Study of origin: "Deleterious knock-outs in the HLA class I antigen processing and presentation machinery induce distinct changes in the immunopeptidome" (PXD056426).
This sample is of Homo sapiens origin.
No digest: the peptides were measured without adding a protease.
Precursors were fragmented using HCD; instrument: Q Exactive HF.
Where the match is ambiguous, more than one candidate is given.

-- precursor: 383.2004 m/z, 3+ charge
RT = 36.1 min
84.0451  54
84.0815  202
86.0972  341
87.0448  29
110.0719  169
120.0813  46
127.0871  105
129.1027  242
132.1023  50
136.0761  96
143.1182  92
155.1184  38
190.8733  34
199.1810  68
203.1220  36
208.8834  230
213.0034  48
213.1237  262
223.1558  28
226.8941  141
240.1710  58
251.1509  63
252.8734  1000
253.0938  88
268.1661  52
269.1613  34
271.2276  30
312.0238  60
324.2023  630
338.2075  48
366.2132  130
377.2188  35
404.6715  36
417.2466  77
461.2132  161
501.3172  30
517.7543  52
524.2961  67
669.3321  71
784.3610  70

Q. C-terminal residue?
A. Leucine or isoleucine, L/I.

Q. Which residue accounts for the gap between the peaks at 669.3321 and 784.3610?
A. For a gap of 115.0289, the match is aspartate (D), with residue mass 115.0269.

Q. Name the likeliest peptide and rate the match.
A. LLHDHDERL (confident, 99%)

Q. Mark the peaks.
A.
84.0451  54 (E-18 immonium)
84.0815  202 (?)
86.0972  341 (L/I immonium)
87.0448  29 (?)
110.0719  169 (H immonium)
120.0813  46 (?)
127.0871  105 (?)
129.1027  242 (?)
132.1023  50 (y1)
136.0761  96 (?)
143.1182  92 (?)
155.1184  38 (?)
190.8733  34 (?)
199.1810  68 (a2)
203.1220  36 (?)
208.8834  230 (?)
213.0034  48 (?)
213.1237  262 (?)
223.1558  28 (?)
226.8941  141 (?)
240.1710  58 (?)
251.1509  63 (?)
252.8734  1000 (?)
253.0938  88 (?)
268.1661  52 (?)
269.1613  34 (?)
271.2276  30 (?)
312.0238  60 (?)
324.2023  630 (?)
338.2075  48 (?)
366.2132  130 (?)
377.2188  35 (?)
404.6715  36 (?)
417.2466  77 (y3)
461.2132  161 (y7^2)
501.3172  30 (?)
517.7543  52 (y8^2)
524.2961  67 (?)
669.3321  71 (y5)
784.3610  70 (y6)